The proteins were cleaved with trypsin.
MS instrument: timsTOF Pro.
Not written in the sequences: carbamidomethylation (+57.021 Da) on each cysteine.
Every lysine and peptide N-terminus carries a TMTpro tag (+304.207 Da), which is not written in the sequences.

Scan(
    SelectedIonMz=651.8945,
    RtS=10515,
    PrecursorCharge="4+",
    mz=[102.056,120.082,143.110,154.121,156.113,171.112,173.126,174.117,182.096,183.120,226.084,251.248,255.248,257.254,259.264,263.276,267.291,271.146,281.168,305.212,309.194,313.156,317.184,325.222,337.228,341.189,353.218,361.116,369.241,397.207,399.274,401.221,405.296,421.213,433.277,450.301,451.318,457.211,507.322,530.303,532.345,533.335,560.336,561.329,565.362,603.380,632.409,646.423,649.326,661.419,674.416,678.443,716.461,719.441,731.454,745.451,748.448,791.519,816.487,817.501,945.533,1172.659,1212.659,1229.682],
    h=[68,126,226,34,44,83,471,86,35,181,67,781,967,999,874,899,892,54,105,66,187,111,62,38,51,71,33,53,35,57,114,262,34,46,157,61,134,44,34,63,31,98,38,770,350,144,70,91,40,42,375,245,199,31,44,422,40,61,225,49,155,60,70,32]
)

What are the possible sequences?
GAQLAAENLGISLASLLLNK
Confidence in the match: firm, 99%

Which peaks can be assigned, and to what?
102.06 imm E | 305.21 cleaved tag | 433.28 b2 | 451.32 y1 | 533.34 a3 | 561.33 b3 | 565.36 y2 | 646.42 a4 | 661.42 y3-NH3 | 674.42 b4 | 678.44 y3 | 745.45 b5 | 791.52 y4 | 816.49 b6 | 945.53 b7 | 1172.66 b9 | 1212.66 b10-NH3 | 1229.68 b10

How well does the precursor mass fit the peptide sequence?
The expected m/z is 651.8950, making the error -0.7 ppm.